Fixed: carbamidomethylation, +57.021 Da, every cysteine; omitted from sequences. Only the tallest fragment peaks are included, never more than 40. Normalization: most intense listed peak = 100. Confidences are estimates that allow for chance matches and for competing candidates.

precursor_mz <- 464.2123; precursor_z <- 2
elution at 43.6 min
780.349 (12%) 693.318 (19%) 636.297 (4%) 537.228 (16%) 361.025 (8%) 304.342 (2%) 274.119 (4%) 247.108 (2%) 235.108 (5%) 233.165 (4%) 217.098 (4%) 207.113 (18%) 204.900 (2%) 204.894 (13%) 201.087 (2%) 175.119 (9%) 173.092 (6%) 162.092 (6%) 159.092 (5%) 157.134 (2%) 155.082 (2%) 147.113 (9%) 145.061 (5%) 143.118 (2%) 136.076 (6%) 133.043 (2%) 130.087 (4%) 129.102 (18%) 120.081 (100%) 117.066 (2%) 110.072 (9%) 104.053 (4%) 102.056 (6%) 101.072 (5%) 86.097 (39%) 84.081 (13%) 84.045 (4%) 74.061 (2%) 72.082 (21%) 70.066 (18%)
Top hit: FSGVCMAR (near certain)
Bonds covered: 5 of 7
Identified fragments:
Imm-V: 72.082
Imm-M: 104.053
SG-CO internal: 117.066
Imm-F: 120.081
Imm-C(cam): 133.043
SG internal: 145.061
y_1: 175.119
a_2: 207.113
b_2-H2O: 217.098
b_2: 235.108
b_3-H2O: 274.119
y_4: 537.228
y_5: 636.297
y_6: 693.318
y_7: 780.349

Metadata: Proteolysis was carried out with trypsin. Recorded on Q Exactive.